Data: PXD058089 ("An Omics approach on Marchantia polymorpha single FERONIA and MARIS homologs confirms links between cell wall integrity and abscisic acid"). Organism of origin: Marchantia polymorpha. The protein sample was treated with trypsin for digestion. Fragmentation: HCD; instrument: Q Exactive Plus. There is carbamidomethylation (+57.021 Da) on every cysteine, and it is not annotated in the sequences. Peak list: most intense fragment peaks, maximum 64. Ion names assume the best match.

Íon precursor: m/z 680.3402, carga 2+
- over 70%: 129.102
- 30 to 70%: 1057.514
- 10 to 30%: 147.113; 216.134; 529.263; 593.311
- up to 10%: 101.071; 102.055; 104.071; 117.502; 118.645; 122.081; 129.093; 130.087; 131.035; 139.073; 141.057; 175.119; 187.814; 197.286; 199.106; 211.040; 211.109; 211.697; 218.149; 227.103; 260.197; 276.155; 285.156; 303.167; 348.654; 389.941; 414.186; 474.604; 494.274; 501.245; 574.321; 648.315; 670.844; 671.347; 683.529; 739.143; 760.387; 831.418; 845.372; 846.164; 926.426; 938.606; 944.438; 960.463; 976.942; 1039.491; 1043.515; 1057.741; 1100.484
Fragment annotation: 147.113 is y1 +K | 260.197 is y2 +L | 574.321 is y5 +QGE | 760.387 is y7 +GE | 831.418 is y8 +A | 960.463 is y9 +E | 1057.514 is y10 +P | 593.311 is y11++ +K | 303.167 is b3 +SSK | 529.263 is b5 +PE | 1100.484 is b11 | 129.102 is y1-H2O | 130.087 is y1-NH3 | 1039.491 is y10-H2O | 285.156 is b3-H2O | 199.106 is internal PE-CO | 216.134 is internal SK | 227.103 is internal PE | 101.071 is immonium Q | 102.055 is immonium E
Sequences that fit:
- SSKPEAGEQGELK	near certain, 99%
Elemental formula: C56H94N16O23
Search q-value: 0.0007
Precursor neutral mass: 1358.666 Da
Residues whose order the peaks leave open: G7-E8, Q9-E11